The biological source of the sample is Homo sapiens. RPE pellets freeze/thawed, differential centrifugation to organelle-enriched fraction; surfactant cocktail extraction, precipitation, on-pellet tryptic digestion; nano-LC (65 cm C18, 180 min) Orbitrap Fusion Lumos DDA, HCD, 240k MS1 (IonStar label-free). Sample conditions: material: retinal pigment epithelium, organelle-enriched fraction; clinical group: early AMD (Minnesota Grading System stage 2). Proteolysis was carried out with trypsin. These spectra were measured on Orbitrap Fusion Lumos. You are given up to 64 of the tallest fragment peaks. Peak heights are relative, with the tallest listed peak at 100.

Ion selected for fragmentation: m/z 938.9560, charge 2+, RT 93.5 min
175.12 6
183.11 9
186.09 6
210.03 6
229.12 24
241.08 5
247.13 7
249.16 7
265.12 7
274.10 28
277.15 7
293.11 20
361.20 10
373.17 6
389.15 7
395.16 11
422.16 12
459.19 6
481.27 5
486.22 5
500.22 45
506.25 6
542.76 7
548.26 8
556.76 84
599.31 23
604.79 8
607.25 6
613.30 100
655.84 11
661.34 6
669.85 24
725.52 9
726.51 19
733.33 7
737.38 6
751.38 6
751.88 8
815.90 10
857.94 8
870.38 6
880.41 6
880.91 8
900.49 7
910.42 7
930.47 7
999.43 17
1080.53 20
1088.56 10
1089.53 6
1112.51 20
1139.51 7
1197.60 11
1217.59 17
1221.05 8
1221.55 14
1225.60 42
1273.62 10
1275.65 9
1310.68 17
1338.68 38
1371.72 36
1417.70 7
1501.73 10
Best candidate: NAEFDRHELLIYEEV
Estimated probability: 99%
Mods: none | Molecular formula: C84H125N21O28 | Calculated monoisotopic mass: 1875.9003 Da | Share of listed intensity explained: 59% | Protein: MAGUK p55 subfamily member 2 (MPP2, Q14168) | Protein positions: 352-366 | Protein's organism: Homo sapiens | Neutral mass: 1875.897 Da | Termini: one end was not made by the enzyme | Residues the ladder does not order: N1-A2, E3-R6
Marked peaks:
* 247.13 = y2 +EV
* 186.09 = b2 +NA
* 733.33 = b6
* 870.38 = b7 +H
* 999.43 = b8 +E
* 500.22 = b8++
* 1112.51 = b9 +L
* 556.76 = b9++
* 1225.60 = b10 +L
* 613.30 = b10++
* 1338.68 = b11 +I
* 669.85 = b11++
* 751.38 = b12++ +Y
* 815.90 = b13++ +E
* 880.41 = b14++ +E
* 229.12 = y2-H2O
* 604.79 = b10-NH3++
* 661.34 = b11-NH3++
* 1197.60 = a10
* 1310.68 = a11
* 249.16 = int. IY-CO
* 265.12 = int. YE-CO
* 277.15 = int. IY
* 293.11 = int. YE
* 422.16 = int. YEE
* 751.88 = b12++ M+1
* 880.91 = b14++ M+1